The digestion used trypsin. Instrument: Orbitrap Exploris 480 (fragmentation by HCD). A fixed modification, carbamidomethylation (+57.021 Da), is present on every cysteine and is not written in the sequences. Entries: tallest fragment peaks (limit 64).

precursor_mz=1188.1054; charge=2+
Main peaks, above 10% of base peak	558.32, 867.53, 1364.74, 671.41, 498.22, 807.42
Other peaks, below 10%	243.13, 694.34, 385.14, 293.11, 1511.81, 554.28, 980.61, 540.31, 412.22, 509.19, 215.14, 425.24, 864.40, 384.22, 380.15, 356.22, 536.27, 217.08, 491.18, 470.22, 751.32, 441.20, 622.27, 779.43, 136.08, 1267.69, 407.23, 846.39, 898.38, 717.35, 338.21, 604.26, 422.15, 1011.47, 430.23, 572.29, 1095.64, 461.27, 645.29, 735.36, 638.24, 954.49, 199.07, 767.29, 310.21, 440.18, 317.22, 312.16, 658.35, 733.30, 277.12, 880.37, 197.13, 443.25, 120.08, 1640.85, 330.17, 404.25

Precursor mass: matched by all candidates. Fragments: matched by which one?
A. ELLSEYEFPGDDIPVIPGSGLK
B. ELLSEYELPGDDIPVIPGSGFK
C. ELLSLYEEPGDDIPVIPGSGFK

A = ELLSEYEFPGDDIPVIPGSGLK. Totals of matched b and y ions: 19 for A, 8 for B and 3 for C.

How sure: 99%
Explained peaks: 120.08 immonium F; 136.08 immonium Y; 197.13 int PV; 199.07 int SE-18; 215.14 a2; 217.08 int SE; 243.13 b2; 277.12 int EF; 293.11 int EY; 310.21 int IPV; 312.16 int LSE-18; 317.22 y3; 330.17 int LSE; 338.21 b3-18; 356.22 b3; 380.15 int SEY; 385.14 int PGDD; 404.25 y4; 412.22 int PGSGL; 422.15 int EYE; 425.24 b4-18; 440.18 int YEF; 441.20 int DDIP; 443.25 b4; 461.27 y5; 498.22 int PGDDI; 509.19 int SEYE; 540.31 y6-18; 554.28 b5-18; 558.32 y6; 572.29 b5; 671.41 y7; 717.35 b6-18; 735.36 b6; 846.39 b7-18; 864.40 b7; 867.53 y9; 980.61 y10; 1011.47 b8; 1095.64 y11; 1267.69 y13; 1364.74 y14; 1511.81 y15; 1640.85 y16